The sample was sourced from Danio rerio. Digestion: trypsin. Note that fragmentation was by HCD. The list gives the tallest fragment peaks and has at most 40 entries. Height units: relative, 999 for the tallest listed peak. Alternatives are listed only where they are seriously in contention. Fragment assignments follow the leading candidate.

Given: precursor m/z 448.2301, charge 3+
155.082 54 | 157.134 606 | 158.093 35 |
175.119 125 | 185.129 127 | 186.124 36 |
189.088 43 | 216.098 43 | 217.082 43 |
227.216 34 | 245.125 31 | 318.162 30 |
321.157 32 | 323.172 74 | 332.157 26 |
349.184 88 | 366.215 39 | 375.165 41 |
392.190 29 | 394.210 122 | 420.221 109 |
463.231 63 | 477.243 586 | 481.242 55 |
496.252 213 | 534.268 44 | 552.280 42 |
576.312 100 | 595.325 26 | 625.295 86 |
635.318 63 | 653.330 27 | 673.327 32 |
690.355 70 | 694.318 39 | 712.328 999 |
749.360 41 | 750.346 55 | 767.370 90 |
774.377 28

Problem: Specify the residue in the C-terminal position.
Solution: Arginine, symbol R.

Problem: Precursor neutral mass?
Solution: From (m/z − 1.00728) × 3 we get 1341.668 Da.

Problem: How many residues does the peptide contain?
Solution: 15 amino acid residues.

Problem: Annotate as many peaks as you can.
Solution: y1 175.119; y3 349.184; y4 420.221; y5 477.243; y6 576.312; y7 690.355; b2 155.082; b4 323.172; b5 394.210; b6 481.242; b7 552.280; b8 653.330; b9 767.370; y1-NH3 158.093; y2-NH3 245.125; y3-NH3 332.157; y7-NH3 673.327; y8-NH3 774.377; b6-H2O 463.231; b7-H2O 534.268; b8-H2O 635.318; b9-H2O 749.360; b9-NH3 750.346; a5 366.215; TN internal 216.098

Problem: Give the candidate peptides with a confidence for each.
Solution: PGPAASATNVGASSR - 99%

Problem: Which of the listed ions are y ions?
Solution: y1, y3, y4, y5, y6 and y7.

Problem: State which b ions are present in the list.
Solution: b2, b4, b5, b6, b7, b8 and b9.

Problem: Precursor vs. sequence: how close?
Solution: The calculated m/z is 448.2285, so the error is +3.6 ppm.

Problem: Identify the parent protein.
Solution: Protein transport protein Sec61 subunit beta (sec61b, Q6DGH3), residues 2 to 16.